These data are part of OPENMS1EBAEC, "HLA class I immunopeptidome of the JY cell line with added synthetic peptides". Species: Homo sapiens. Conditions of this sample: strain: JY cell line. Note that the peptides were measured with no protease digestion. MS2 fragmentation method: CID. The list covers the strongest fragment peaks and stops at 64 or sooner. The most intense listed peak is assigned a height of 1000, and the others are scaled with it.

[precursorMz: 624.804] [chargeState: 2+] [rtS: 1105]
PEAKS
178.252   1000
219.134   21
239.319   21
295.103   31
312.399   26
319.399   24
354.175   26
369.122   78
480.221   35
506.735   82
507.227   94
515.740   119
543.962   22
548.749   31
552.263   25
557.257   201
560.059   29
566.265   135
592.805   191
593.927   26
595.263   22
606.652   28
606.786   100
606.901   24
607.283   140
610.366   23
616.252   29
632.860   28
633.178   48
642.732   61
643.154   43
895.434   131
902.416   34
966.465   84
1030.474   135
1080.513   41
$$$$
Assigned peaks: 557.26: b11-H2O 2+ | 592.81: p-CH4SO 2+ | 1030.47: b10 | 566.27: b11 2+ | 895.43: y8 | 515.74: b10 2+ | 507.23: b10-NH3 2+ | 966.47: y9 | 506.74: b10-H2O 2+ | 1080.51: y10 | 480.22: b6-H2O | 902.42: b9 | 354.18: b4 | 219.13: y2
Proposed sequence: APNAGSRM[Oxidation]TQTV [confident, 99%]
Modified residues: oxidation on M8
Formula: C49H85N17O19S
Theoretical neutral mass: 1247.5928 Da
Bonds covered: 6 of 11
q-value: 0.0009
Source protein: Peroxisomal multifunctional enzyme type 2 (HSD17B4, P51659)
Order taken from the database: A1-P2, G5-T9